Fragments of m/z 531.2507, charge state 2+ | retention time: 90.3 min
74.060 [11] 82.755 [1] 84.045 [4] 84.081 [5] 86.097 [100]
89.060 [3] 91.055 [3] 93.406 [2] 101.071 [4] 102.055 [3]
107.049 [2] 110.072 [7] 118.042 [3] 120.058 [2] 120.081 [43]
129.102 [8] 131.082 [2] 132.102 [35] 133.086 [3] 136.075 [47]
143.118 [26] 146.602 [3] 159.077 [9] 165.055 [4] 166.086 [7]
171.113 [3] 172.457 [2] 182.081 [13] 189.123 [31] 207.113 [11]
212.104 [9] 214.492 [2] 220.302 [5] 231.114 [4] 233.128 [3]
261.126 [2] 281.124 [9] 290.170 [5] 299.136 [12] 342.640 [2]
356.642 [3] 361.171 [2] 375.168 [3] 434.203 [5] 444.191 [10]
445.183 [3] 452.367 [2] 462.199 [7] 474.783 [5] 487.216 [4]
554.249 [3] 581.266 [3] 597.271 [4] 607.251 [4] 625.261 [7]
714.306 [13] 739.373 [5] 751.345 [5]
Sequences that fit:
1) YPNSYFTGL - 99%
Modified residues: none; Chemical formula: C51H68N10O15; Monoisotopic mass: 1060.4866 Da; Precursor mass error: +0.3 ppm; Explained intensity: 68%; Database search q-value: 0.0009; From protein: E3 ubiquitin-protein ligase ARIH1 (ARIH1, Q9Y4X5); Protein's organism: Homo sapiens; Observed mass: 1060.487 Da
Interpreted peaks:
74.060 [11](imm. T) 82.755 [1](?) 84.045 [4](?) 84.081 [5](?) 86.097 [100](imm. L/I)
89.060 [3](?) 91.055 [3](?) 93.406 [2](?) 101.071 [4](?) 102.055 [3](?)
107.049 [2](?) 110.072 [7](?) 118.042 [3](?) 120.058 [2](?) 120.081 [43](imm. F)
129.102 [8](?) 131.082 [2](int(TG-CO)) 132.102 [35](y1) 133.086 [3](?) 136.075 [47](imm. Y)
143.118 [26](?) 146.602 [3](?) 159.077 [9](int(TG)) 165.055 [4](?) 166.086 [7](?)
171.113 [3](y2-H2O) 172.457 [2](?) 182.081 [13](?) 189.123 [31](y2) 207.113 [11](?)
212.104 [9](int(PN)) 214.492 [2](?) 220.302 [5](?) 231.114 [4](?) 233.128 [3](a2)
261.126 [2](b2) 281.124 [9](int(PNS-H2O)) 290.170 [5](y3) 299.136 [12](int(PNS)) 342.640 [2](?)
356.642 [3](?) 361.171 [2](?) 375.168 [3](b3) 434.203 [5](a4) 444.191 [10](b4-H2O)
445.183 [3](?) 452.367 [2](?) 462.199 [7](b4) 474.783 [5](?) 487.216 [4](?)
554.249 [3](?) 581.266 [3](?) 597.271 [4](a5) 607.251 [4](b5-H2O) 625.261 [7](b5)
714.306 [13](?) 739.373 [5](?) 751.345 [5](?)

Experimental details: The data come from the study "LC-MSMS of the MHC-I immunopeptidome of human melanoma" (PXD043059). Derived from Homo sapiens. Sample details: extract: MHC class I immunoprecipitated peptides. Take into account that no protease digestion was applied to these peptides. The experiment used orbitrap as its mass spectrometer.